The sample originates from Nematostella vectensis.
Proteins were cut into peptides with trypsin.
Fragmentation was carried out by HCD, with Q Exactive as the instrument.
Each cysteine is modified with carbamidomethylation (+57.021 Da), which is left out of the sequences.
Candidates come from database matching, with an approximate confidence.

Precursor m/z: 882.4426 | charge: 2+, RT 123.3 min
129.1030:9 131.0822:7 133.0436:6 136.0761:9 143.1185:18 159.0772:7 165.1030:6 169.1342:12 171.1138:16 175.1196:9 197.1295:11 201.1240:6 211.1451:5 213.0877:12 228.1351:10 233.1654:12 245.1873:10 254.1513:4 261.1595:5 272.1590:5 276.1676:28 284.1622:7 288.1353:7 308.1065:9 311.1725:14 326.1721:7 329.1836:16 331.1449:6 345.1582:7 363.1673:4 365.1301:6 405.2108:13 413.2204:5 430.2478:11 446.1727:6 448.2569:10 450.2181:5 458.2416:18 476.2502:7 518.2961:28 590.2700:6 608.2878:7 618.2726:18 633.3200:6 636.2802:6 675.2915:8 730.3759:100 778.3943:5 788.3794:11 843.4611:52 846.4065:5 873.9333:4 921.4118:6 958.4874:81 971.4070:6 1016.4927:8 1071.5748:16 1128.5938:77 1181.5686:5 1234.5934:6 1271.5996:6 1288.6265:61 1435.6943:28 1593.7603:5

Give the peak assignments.
131.0822 internal-GT-CO; 133.0436 imm. C(cam); 143.1185 a2; 159.0772 internal-GT; 171.1138 b2; 175.1196 y1; 211.1451 internal-LP; 213.0877 internal-PD; 228.1351 b3; 254.1513 internal-LGT-H2O; 272.1590 internal-LGT; 276.1676 y2; 308.1065 internal-FC; 311.1725 b4-H2O; 326.1721 internal-DLP; 329.1836 b4; 331.1449 internal-CGI; 365.1301 internal-FCG; 405.2108 y3; 446.1727 internal-CGID; 448.2569 a5; 458.2416 b5-H2O; 476.2502 b5; 518.2961 y4; 608.2878 a6; 618.2726 b6-H2O; 633.3200 y5; 636.2802 b6; 675.2915 b7-H2O; 730.3759 y6; 788.3794 b8-H2O; 843.4611 y7; 873.9333 p-NH3^2; 921.4118 b9; 958.4874 y8; 1016.4927 b10-H2O; 1071.5748 y9; 1128.5938 y10; 1271.5996 y11-NH3; 1288.6265 y11; 1435.6943 y12; 1593.7603 y14

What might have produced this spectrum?
GLGTFCGIDLPDLETR - 99%

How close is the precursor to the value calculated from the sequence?
That is an error of +8.3 ppm, since the calculated m/z is 882.4353.